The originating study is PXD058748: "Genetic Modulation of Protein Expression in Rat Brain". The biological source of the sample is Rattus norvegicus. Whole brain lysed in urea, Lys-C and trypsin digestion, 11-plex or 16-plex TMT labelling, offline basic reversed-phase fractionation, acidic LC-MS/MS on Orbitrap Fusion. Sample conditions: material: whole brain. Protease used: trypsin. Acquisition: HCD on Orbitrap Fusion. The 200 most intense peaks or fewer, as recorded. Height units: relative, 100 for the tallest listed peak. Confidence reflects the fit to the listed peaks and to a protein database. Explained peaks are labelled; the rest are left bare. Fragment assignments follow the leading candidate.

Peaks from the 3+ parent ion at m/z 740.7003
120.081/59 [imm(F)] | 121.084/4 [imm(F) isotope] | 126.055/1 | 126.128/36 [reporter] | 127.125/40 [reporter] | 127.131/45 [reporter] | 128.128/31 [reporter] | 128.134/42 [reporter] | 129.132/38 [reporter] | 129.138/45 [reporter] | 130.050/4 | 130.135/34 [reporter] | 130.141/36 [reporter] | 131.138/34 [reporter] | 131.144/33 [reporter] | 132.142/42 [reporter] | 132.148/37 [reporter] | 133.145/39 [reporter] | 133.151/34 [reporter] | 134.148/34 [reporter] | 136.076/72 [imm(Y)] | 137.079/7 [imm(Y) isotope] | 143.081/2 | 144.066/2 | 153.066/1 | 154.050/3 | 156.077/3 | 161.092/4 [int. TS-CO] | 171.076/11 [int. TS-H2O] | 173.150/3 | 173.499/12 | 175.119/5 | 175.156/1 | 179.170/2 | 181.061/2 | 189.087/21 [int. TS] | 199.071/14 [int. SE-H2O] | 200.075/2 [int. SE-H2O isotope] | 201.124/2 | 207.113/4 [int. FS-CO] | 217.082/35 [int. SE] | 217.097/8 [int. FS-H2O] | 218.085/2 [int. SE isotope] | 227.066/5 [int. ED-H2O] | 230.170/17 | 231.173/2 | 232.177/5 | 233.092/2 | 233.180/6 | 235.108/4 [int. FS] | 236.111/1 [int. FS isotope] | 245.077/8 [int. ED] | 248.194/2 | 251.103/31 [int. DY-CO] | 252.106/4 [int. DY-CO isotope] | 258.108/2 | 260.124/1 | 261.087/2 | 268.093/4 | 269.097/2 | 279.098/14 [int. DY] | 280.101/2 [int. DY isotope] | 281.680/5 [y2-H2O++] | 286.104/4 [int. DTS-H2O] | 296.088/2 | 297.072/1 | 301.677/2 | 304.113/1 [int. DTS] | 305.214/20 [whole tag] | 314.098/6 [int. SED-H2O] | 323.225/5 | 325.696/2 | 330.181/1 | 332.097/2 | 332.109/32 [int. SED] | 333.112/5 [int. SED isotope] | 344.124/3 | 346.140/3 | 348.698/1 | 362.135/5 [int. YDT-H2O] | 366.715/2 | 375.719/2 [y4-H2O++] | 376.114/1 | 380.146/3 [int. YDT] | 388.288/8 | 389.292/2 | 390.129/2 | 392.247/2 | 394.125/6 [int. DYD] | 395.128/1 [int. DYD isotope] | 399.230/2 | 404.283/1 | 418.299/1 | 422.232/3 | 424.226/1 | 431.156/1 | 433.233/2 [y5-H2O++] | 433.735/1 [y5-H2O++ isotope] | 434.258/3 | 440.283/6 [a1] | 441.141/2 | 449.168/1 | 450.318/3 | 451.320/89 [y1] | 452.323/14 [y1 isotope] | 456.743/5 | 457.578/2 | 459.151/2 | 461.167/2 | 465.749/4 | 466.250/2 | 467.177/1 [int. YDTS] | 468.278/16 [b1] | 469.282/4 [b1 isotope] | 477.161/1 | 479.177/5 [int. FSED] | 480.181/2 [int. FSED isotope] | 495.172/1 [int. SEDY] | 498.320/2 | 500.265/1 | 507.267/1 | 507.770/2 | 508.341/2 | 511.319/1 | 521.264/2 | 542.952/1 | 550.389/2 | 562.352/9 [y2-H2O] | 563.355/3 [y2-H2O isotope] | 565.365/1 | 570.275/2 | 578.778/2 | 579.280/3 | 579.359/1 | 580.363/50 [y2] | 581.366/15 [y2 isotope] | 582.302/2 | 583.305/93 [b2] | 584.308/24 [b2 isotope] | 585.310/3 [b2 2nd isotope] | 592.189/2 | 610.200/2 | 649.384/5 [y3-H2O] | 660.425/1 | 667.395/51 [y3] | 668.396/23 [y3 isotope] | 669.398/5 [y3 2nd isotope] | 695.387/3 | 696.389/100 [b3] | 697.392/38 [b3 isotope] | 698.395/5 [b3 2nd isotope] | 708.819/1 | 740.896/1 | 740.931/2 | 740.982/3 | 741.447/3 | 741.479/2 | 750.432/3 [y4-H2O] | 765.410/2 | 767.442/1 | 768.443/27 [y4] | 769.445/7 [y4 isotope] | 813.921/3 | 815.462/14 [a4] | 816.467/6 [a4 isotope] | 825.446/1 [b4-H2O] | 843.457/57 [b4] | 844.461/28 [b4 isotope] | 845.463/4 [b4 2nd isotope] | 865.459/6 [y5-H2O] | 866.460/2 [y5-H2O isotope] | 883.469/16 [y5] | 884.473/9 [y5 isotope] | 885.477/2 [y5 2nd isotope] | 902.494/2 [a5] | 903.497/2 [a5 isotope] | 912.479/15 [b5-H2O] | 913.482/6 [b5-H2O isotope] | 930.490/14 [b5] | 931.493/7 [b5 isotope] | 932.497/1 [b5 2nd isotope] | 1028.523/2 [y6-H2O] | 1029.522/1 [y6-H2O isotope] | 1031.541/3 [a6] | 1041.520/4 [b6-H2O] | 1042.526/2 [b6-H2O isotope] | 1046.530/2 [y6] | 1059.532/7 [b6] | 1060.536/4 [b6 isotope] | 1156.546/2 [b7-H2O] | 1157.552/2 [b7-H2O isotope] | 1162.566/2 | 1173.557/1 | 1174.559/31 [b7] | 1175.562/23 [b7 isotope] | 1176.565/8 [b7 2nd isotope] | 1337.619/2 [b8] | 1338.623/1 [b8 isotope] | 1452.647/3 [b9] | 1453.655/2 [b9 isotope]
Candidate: (tmtpro)-YDLFSEDYDTSEK(tmtpro) (0.99)
Precursor mass error: +1.1 ppm
Share of listed intensity explained: 90%
From protein: Synaptojanin-1 (Synj1, Q62910)
Position in protein: 786-798
Organism: Rattus norvegicus
Neutral mass: 2219.079 Da
Order not fixed by the main ion series: none